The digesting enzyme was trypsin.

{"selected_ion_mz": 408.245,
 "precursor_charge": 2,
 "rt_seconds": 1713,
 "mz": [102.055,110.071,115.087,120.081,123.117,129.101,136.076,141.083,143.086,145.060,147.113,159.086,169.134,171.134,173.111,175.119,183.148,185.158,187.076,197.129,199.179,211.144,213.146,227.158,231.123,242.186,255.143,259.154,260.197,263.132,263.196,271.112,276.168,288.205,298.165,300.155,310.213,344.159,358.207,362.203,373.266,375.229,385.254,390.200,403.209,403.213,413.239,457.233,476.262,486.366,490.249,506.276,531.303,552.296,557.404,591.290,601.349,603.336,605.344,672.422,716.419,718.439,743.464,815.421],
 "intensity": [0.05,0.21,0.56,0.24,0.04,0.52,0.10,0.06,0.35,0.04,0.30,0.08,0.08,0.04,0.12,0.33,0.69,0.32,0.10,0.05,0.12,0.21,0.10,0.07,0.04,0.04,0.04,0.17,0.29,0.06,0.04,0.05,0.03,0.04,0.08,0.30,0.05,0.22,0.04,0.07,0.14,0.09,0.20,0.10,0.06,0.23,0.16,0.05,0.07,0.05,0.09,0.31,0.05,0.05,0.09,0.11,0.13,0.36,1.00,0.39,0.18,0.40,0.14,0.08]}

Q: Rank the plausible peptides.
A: PIVMVTR
Estimated confidence: 0.99

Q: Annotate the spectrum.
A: [(175.119, "y1"), (183.148, "a2"), (211.144, "b2"), (276.168, "y2"), (310.213, "b3"), (358.207, "y3-NH3"), (506.276, "y4"), (605.344, "y5")]